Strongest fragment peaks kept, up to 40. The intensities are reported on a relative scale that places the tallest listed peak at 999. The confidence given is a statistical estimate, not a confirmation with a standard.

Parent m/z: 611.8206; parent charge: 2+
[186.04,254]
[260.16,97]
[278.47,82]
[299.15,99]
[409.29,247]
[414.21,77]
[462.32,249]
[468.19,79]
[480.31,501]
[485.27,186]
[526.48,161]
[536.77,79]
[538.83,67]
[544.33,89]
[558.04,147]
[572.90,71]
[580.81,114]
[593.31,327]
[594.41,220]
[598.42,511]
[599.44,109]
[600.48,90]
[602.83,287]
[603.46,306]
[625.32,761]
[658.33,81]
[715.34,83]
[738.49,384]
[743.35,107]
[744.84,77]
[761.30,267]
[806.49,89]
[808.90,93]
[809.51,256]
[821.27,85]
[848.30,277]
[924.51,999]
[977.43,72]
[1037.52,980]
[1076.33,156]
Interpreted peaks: 186.04: b2 | 260.16: y2 | 299.15: b3 | 414.21: b4 | 462.32: y4 | 468.19: b5-NH3 | 485.27: b5 | 598.42: b6 | 599.44: b6 13C | 602.83: precursor-H2O²⁺ | 625.32: y5 | 738.49: y6 | 743.35: b7-H2O | 761.30: b7 | 809.51: y7 | 848.30: b8 | 924.51: y8 | 1037.52: y9 | 1076.33: b10
Candidates, best first:
- GQIDAIYSDIK | 0.99
Mods: none
Chemical formula: C54H87N13O19
Intensity explained: 67%
Source protein: Hydroxymethylpyrimidine/phosphomethylpyrimidine kinase (thiD, A0A136WHM2)
Location: 60-70
Neutral mass: 1221.627 Da
Residues whose order the peaks leave open: G1-Q2

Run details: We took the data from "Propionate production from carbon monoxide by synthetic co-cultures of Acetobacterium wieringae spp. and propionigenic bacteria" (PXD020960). Species listed for the study: Acetobacterium wieringae and Anaerotignum neopropionicum DSM 3847. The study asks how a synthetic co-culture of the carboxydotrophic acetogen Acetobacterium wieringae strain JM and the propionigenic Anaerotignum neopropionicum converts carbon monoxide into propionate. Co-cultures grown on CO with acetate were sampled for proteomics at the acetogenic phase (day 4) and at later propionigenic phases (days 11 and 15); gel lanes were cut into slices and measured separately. Sample conditions: strain: Acetobacterium wieringae strain JM + Anaerotignum neopropionicum DSM 3847; material: cell pellet; treatment: carbon monoxide with 20 mM acetate; medium: basal medium with 1 mM formate, 0.1 g/L yeast extract, 20 mM acetate, CO/N2/CO2 (50:30:20) headspace; time: day 15; extract: SDS lysate, in-gel trypsin digest; fraction: gel slice 1. The digesting enzyme was trypsin. Fragment spectra were generated by CID and measured on LTQ Orbitrap. Expect fragment mass errors of up to 0.5 m/z.